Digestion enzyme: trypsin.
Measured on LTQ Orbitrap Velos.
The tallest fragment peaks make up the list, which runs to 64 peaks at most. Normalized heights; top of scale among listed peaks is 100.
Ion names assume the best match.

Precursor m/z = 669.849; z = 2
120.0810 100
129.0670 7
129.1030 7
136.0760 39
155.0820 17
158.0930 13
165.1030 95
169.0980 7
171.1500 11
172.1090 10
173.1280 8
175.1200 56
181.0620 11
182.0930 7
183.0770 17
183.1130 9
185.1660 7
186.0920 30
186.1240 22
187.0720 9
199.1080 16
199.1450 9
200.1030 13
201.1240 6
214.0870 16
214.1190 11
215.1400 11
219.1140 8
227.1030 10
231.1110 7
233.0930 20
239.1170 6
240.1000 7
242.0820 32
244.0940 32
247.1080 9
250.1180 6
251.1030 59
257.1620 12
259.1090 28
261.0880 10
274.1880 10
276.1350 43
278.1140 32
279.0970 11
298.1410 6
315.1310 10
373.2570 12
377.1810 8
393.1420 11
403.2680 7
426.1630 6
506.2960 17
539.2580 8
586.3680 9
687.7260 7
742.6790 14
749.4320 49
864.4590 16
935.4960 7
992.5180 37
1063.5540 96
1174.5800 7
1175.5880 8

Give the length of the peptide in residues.
It has 12 residues.

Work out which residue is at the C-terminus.
Arginine [R].

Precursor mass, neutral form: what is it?
1337.683 Da = 2 × (m/z − 1.00728).

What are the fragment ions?
120.0810 [Imm-F] | 129.0670 [internal AG] | 136.0760 [Imm-Y] | 158.0930 [y1-NH3] | 171.1500 [internal VV-CO] | 172.1090 [internal QA-CO] | 175.1200 [y1] | 186.1240 [internal NV-CO] | 187.0720 [internal AD] | 199.1450 [internal VV] | 200.1030 [internal QA] | 214.1190 [internal NV] | 244.0940 [internal GAD] | 250.1180 [internal YN-CO] | 251.1030 [internal DY-CO] | 257.1620 [y2-NH3] | 259.1090 [b2-NH3] | 274.1880 [y2] | 276.1350 [b2] | 278.1140 [internal YN] | 279.0970 [internal DY] | 315.1310 [internal AGAD] | 373.2570 [y3] | 377.1810 [internal YNV] | 393.1420 [internal DYN] | 586.3680 [y5] | 749.4320 [y6] | 864.4590 [y7] | 935.4960 [y8] | 992.5180 [y9] | 1063.5540 [y10] | 1174.5800 [y11-NH3] | 1175.5880 [y11-NH3 isotope]

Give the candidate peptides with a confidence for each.
FQAGADYNVVVR
Reliability: 0.99